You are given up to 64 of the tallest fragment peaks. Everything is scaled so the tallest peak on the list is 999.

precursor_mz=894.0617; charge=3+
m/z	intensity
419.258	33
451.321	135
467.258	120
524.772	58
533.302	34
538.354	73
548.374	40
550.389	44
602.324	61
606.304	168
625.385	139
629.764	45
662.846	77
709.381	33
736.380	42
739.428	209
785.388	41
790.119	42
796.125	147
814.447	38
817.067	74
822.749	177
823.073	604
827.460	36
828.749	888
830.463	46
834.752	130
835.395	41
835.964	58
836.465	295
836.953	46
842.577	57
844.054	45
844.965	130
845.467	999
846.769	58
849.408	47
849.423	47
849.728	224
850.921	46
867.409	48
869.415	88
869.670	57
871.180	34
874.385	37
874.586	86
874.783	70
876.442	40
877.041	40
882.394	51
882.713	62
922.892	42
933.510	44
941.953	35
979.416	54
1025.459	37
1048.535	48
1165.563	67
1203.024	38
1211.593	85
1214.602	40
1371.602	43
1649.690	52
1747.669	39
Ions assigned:
739.428: y4
606.304: y8++
625.385: y3
451.321: y1
467.258: y6++
1211.593: y8
662.846: y9++
538.354: y2
602.324: b3-H3PO4
524.772: y7++
979.416: b14-H3PO4++
1649.690: b11-H3PO4
1048.535: y7
933.510: y6
1371.602: b9-H3PO4
736.380: y10++
1747.669: b11
1025.459: y15-H3PO4++
941.953: y14-H3PO4++
533.302: b2
419.258: b1
Ranking:
#1 (+304.21)-NNS(+79.97)NS(+79.97)NNFIYDGHNSSK(+304.21), secure
Molecular formula: C94[13C]14H166N28[15N]4O43P2
Intensity explained: 23%
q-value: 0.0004
Source protein: non-specific serine/threonine protein kinase (PF3D7_0302100, O77306)
Residues: 878-894
Species: Plasmodium falciparum
Neutral mass: 2679.163 Da
Residues whose order the peaks leave open: S3-N7, G12-H13

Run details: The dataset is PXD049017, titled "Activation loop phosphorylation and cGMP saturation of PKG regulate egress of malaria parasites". Sampled organism(s): Plasmodium falciparum 3D7. Conditions of this sample: strain: 3D7; material: schizonts; treatment: compound 2 for 2 h then washout for 15 min; extract: phosphopeptides (SMOAC TiO2 and Fe-NTA), high pH reversed-phase fraction; tmt mix: PKG-GFP control, pkg T695A and pkg T695E lines (rapamycin treated), 3 biological x 2 technical replicates; fraction: 4. Proteins were subjected to digestion with trypsin. Which instrument and fragmentation? Orbitrap Eclipse and CID.